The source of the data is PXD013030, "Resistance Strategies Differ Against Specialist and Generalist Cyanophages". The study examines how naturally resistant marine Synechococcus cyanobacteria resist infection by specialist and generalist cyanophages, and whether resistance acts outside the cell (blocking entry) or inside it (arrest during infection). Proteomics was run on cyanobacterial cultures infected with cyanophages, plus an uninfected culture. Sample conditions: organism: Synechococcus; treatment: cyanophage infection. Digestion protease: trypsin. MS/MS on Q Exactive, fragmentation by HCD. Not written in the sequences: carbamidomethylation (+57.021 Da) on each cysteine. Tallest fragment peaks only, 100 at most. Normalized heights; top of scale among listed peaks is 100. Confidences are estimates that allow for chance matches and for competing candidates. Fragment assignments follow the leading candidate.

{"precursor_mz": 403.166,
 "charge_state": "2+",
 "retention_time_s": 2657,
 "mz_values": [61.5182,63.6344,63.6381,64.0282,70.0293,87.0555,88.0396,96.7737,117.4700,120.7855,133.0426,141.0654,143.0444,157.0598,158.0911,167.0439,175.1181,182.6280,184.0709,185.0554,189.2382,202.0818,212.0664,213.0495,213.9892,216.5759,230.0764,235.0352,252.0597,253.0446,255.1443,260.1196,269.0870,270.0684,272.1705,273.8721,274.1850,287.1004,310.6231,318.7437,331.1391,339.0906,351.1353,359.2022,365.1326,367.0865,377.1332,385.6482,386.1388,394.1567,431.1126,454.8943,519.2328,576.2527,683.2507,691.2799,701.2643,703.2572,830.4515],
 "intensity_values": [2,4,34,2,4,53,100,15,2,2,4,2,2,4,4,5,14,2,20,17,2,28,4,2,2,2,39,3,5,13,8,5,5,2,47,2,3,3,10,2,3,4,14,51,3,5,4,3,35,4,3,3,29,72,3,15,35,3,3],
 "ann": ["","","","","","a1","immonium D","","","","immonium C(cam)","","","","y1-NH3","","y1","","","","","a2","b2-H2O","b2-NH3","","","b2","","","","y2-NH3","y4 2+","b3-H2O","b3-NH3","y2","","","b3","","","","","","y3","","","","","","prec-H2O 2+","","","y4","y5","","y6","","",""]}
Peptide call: NDGCSPR (confidence 0.99)
Molecular formula: C29H48N12O13S | Monoisotopic mass: 804.3185 Da | Explained intensity: 64% | Cleavages seen: 6 of 6 | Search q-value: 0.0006 | Precursor neutral mass: 804.317 Da | Order taken from the database: none